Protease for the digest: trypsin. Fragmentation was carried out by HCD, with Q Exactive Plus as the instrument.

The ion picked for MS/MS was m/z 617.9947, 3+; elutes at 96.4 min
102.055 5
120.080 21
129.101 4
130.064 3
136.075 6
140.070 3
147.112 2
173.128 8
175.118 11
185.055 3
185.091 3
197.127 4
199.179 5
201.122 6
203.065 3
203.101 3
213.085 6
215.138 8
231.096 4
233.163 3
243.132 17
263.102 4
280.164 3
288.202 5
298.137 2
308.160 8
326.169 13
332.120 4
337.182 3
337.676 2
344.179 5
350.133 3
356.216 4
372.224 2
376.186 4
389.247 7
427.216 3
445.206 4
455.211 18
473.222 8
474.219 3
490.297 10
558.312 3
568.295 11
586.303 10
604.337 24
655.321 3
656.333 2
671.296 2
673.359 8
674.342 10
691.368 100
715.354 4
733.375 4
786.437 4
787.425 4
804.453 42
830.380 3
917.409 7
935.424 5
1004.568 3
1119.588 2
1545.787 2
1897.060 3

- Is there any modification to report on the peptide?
  No, there is none to report.

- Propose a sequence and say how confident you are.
  - ETLELFDSLISNTTLR [99%]

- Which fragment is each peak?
  175.118,y1
288.202,y2
389.247,y3
490.297,y4
604.337,y5
691.368,y6
804.453,y7
1004.568,y9
1119.588,y10
231.096,b2
344.179,b3
473.222,b4
586.303,b5
733.375,b6
935.424,b8
372.224,y3-17
673.359,y6-18
674.342,y6-17
337.182,y6-18^2
337.676,y6-17^2
786.437,y7-18
787.425,y7-17
213.085,b2-18
326.169,b3-18
455.211,b4-18
568.295,b5-18
830.380,b7-18
102.055,a1
203.101,a2
558.312,a5
173.128,int SL-28
185.055,int DS-18
197.127,int TL-18
201.122,int SL
203.065,int DS
215.138,int TL
243.132,int LE
263.102,int FD
332.120,int FDS-18
350.133,int FDS
356.216,int LEL
376.186,int LFD
120.080,F immonium

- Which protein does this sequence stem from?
  FBD domain-containing protein (AXG93_3457s1470, A0A176VZJ1), residues 164 to 179 (other genes whose proteins hold it: 1).

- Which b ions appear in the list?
  b2, b3, b4, b5, b6 and b8.

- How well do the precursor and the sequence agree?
  Taking 617.9948 as the calculated m/z, the error equals -0.2 ppm.